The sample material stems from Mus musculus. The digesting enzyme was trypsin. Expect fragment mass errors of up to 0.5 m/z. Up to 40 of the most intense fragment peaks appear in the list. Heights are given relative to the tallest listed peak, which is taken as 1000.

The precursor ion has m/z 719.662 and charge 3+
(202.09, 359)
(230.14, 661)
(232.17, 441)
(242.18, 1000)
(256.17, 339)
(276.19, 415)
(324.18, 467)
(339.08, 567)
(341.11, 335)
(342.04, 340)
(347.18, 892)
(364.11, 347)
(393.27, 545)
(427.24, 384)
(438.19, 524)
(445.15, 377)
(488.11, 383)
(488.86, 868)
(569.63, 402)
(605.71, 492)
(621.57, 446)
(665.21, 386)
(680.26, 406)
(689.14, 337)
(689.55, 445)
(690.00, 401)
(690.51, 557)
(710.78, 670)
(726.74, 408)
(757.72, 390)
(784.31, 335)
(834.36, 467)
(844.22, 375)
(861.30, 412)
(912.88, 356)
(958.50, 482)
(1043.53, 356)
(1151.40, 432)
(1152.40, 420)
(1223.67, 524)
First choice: no peptide assigned
Measured neutral mass: 2155.964 Da